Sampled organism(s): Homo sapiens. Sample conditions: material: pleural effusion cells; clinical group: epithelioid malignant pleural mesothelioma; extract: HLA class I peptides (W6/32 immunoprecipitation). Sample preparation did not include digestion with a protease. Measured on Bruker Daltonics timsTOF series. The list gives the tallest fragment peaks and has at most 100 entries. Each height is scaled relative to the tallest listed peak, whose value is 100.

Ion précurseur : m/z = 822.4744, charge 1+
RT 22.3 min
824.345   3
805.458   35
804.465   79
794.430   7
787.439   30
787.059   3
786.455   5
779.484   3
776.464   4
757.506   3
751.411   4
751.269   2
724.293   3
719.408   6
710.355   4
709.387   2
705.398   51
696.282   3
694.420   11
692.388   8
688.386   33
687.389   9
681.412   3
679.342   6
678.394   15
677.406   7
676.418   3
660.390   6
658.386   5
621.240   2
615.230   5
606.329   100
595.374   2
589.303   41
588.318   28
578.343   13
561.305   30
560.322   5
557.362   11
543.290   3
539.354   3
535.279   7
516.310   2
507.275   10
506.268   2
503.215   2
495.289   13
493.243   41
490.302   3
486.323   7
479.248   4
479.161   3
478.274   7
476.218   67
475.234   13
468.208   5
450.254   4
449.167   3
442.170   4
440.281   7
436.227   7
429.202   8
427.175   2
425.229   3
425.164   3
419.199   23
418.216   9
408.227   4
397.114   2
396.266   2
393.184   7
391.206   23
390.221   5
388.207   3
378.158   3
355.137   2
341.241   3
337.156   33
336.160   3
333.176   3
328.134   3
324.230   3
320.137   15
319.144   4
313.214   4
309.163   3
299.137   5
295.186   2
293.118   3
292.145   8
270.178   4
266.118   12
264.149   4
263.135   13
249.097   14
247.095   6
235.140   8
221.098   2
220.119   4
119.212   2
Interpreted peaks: 606.329 = b6; 804.465 = precursor-H2O; 476.218 = b5-NH3; 705.398 = b7; 589.303 = b6-NH3; 493.243 = b5; 805.458 = precursor-NH3; 688.386 = b7-NH3; 337.156 = b3; 588.318 = b6-H2O; 419.199 = b4-NH3; 475.234 = b5-H2O; 578.343 = a6; 266.118 = b2; 694.420 = y7; 557.362 = y6; 687.389 = b7-H2O; 418.216 = b4-H2O; 677.406 = a7; 436.227 = b4; 486.323 = y5; 408.227 = a4; 270.178 = int(VGI); 309.163 = a3
Sequence: QHAVGIVV 99%
Mods: none | Elemental formula: C37H63N11O10 | Matched intensity: 60% | Bond coverage: 7 of 7 | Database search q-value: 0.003 | Protein: Large ribosomal subunit protein eL21 (RPL21, P46778) | Residues: 69-76 | Observed mass: 821.467 Da | Order not shown by the fragments: none